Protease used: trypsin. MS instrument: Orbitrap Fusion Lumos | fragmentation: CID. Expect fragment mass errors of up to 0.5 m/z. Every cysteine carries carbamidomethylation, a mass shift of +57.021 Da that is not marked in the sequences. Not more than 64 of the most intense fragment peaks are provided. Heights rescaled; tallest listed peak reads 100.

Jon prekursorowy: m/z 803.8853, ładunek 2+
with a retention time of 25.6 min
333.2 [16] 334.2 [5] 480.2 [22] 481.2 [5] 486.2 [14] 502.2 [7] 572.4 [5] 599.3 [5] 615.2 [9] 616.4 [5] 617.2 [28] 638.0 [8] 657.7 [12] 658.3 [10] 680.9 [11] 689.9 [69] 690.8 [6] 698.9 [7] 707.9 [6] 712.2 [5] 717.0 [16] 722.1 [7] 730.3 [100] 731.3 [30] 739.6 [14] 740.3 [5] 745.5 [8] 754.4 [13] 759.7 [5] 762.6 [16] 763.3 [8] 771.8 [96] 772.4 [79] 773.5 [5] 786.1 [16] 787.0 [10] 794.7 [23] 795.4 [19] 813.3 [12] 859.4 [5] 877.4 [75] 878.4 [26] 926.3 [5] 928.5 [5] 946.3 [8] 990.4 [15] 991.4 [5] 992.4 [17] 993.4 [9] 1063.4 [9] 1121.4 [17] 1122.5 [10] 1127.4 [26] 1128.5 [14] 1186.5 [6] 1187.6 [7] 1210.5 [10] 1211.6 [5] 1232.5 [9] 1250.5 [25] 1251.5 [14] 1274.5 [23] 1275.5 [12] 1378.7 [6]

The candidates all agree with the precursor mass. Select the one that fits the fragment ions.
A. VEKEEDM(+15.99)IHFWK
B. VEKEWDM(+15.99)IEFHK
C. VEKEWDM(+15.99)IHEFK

Answer: A

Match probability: 99%
Matched peaks:
m/z 333.2: y2
m/z 480.2: y3
m/z 617.2: y4
m/z 730.3: y5
m/z 877.4: y6
m/z 992.4: y7
m/z 1121.4: y8
m/z 1250.5: y9
m/z 1378.7: y10
m/z 689.9: y10++
m/z 754.4: y11++
m/z 486.2: b4
m/z 615.2: b5
m/z 990.4: b8
m/z 1127.4: b9
m/z 1274.5: b10
m/z 599.3: y4-H2O
m/z 1232.5: y9-H2O
m/z 745.5: y11-H2O++
m/z 712.2: b6-H2O
m/z 794.7: precursor-H2O++
m/z 481.2: y3 M+1
m/z 731.3: y5 M+1
m/z 878.4: y6 M+1
m/z 991.4: b8 M+1
m/z 993.4: y7 M+1
m/z 1122.5: y8 M+1
m/z 1128.5: b9 M+1
m/z 1251.5: y9 M+1
m/z 1275.5: b10 M+1